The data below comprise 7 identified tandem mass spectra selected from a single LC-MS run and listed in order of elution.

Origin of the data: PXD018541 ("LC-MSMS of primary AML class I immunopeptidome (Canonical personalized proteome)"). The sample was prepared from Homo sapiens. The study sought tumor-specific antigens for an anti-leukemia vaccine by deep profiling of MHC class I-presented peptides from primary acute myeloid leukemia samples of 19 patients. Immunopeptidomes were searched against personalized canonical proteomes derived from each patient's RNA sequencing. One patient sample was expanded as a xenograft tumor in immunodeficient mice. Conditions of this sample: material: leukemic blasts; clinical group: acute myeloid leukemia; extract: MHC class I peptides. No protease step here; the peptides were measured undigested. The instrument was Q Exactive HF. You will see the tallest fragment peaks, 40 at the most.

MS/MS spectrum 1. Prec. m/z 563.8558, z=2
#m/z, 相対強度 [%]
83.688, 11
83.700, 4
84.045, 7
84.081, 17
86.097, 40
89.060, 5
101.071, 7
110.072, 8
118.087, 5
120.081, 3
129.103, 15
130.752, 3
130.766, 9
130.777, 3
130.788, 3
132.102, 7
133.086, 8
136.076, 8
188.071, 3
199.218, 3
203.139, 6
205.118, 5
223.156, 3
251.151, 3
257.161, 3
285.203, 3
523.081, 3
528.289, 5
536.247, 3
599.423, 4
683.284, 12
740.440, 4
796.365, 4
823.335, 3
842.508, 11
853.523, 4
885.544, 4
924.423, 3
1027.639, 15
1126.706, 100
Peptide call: KRNELVIRV (confidence 0.99)
Cleavages seen: 5 of 8
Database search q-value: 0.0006
Species: Homo sapiens
Peaks accounted for:
84.045 → imm E-H2O
84.081 → imm K-NH3
86.097 → imm L/I
118.087 → y1
257.161 → y2-NH3
285.203 → b2
528.289 → b4
599.423 → y5
740.440 → b6
842.508 → y7
853.523 → b7
1126.706 → precursor

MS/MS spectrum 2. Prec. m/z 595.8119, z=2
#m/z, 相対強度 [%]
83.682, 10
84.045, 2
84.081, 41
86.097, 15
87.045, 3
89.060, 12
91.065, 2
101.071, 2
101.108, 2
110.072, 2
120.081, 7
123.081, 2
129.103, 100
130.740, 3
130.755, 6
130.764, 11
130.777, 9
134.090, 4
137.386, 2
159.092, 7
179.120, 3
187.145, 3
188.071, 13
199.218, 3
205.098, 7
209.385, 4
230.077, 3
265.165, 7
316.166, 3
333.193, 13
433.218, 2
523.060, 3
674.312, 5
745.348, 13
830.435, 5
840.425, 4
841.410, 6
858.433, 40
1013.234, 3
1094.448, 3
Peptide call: KSNQTDAIKW (confidence 0.90)
Cleavages seen: 4 of 9
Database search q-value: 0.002
Species: Homo sapiens
Peaks accounted for:
84.045 → imm Q-NH3
84.081 → imm K-NH3
86.097 → imm L/I
101.071 → imm Q
101.108 → a1
159.092 → imm W
205.098 → y1
316.166 → y2-NH3
333.193 → y2
674.312 → b6
745.348 → b7
830.435 → a8
840.425 → b8-H2O
841.410 → b8-NH3
858.433 → b8

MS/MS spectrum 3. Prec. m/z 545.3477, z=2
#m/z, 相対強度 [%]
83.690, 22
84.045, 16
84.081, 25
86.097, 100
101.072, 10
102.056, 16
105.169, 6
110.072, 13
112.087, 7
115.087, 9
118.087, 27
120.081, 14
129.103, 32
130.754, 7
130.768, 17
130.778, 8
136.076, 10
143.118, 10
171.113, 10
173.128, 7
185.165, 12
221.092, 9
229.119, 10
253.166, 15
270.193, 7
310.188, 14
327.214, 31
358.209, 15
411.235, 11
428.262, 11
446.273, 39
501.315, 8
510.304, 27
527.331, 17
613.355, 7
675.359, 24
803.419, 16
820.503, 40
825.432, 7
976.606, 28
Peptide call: IRGSKIRFL (confidence 0.90)
Cleavages seen: 3 of 8
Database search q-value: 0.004
Species: Homo sapiens
Peaks accounted for:
84.081 → imm K-NH3
86.097 → imm L/I
112.087 → imm R-NH3
120.081 → imm F
253.166 → b2-NH3
270.193 → b2
310.188 → b3-NH3
327.214 → b3
820.503 → y7
976.606 → y8

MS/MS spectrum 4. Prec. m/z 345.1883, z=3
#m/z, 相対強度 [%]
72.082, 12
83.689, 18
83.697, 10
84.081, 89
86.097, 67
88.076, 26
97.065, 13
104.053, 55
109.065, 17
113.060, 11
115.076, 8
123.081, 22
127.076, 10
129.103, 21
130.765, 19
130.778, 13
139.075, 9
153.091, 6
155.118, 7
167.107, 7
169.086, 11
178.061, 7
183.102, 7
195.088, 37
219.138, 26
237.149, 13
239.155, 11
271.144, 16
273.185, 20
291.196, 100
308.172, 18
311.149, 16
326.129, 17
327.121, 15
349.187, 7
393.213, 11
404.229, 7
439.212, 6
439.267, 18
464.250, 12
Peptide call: KTYAMGHLI (confidence 0.90)
Cleavages seen: 3 of 8
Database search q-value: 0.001
Species: Homo sapiens
Peaks accounted for:
84.081 → imm K-NH3
86.097 → imm L/I
104.053 → imm M
393.213 → b3
439.267 → y4
464.250 → b4

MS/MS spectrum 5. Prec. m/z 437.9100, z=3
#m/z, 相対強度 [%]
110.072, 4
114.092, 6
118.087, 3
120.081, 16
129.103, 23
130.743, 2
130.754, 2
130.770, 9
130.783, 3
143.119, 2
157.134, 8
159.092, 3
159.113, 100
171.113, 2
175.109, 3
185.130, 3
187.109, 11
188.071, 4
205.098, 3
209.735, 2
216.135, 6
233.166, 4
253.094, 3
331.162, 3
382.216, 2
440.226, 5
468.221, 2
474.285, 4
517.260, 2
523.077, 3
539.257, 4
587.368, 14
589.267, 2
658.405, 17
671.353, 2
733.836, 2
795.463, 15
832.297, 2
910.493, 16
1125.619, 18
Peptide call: SVSKDHALRLW (confidence 0.99)
Cleavages seen: 7 of 10
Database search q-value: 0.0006
Species: Homo sapiens
Peaks accounted for:
110.072 → imm H
157.134 → internal AL-CO
159.092 → imm W
159.113 → a2
185.130 → internal AL
187.109 → b2
205.098 → y1
216.135 → internal SK
253.094 → internal DH
331.162 → internal SKD
468.221 → internal SKDH
474.285 → y3
517.260 → b5
587.368 → y4
658.405 → y5
795.463 → y6
910.493 → y7
1125.619 → y9

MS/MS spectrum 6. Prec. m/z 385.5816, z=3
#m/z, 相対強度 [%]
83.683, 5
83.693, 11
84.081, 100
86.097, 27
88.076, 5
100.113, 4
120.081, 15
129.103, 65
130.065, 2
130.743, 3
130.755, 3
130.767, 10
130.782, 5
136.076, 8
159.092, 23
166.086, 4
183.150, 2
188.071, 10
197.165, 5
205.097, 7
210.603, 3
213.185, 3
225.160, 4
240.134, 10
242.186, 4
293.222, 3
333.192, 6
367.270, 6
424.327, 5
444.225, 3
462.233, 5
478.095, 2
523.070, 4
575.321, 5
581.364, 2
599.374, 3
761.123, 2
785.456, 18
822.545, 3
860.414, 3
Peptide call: KLKPLLEKW (confidence 0.99)
Cleavages seen: 6 of 8
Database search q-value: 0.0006
Peaks accounted for:
84.081 → imm K-NH3
86.097 → imm L/I
159.092 → imm W
205.097 → y1
225.160 → b2-NH3
242.186 → b2
333.192 → y2
444.225 → y3-H2O
462.233 → y3
575.321 → y4
581.364 → internal PLLEK
785.456 → y6
822.545 → b7

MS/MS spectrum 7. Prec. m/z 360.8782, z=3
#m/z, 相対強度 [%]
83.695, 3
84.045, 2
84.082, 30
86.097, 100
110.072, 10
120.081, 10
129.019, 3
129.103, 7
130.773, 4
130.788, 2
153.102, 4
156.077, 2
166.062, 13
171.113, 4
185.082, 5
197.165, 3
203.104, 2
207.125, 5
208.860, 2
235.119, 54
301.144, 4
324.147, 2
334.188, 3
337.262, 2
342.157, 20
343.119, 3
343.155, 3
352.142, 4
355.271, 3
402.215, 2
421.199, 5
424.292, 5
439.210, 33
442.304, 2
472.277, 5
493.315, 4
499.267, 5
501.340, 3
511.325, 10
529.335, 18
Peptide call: KLLSSLPHW (confidence 0.99)
Cleavages seen: 5 of 8
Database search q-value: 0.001
Species: Homo sapiens
Peaks accounted for:
84.082 → imm K-NH3
86.097 → imm L/I
110.072 → imm H
207.125 → internal PH-CO
235.119 → internal PH
324.147 → y2-H2O
337.262 → b3-H2O
342.157 → y2
355.271 → b3
421.199 → y3-H2O
424.292 → b4-H2O
439.210 → y3
442.304 → b4
501.340 → a5
511.325 → b5-H2O
529.335 → b5